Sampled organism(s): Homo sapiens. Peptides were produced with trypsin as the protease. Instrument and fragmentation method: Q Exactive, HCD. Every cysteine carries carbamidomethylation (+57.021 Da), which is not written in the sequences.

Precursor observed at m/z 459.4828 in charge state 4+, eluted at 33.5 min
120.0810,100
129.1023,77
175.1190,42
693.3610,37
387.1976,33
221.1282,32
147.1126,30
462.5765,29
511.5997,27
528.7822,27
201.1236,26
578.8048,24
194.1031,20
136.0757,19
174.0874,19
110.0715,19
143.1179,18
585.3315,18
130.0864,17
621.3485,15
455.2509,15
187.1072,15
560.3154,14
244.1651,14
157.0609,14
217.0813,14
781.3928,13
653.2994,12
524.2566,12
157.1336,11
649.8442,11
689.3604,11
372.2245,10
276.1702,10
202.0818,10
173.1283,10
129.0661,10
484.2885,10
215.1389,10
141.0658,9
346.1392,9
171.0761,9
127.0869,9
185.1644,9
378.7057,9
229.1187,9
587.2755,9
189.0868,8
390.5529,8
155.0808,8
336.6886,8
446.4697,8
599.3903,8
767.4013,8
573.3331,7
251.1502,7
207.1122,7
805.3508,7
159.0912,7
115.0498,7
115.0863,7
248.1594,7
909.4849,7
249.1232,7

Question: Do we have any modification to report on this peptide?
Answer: Nope.

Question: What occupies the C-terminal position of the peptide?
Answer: Residue: arginine (R).

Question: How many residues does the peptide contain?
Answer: 15 residues in total.

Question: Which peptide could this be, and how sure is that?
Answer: NSTFSEIFKKEHPDR - 99%

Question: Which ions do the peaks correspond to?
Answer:
m/z 110.0715: H immonium
m/z 120.0810: F immonium
m/z 171.0761: internal ST-H2O
m/z 174.0874: a2
m/z 175.1190: y1
m/z 189.0868: internal ST
m/z 194.1031: y3^2+
m/z 202.0818: b2
m/z 217.0813: internal SE
m/z 221.1282: internal TF-CO
m/z 249.1232: internal TF
m/z 276.1702: internal FK
m/z 387.1976: y3
m/z 390.5529: y9^3+
m/z 455.2509: y7^2+
m/z 462.5765: y11^3+
m/z 511.5997: y12^3+
m/z 524.2566: y4
m/z 528.7822: y8^2+
m/z 649.8442: y10^2+
m/z 653.2994: y5
m/z 693.3610: y11^2+
m/z 781.3928: y6
m/z 909.4849: y7

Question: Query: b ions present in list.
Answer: b2.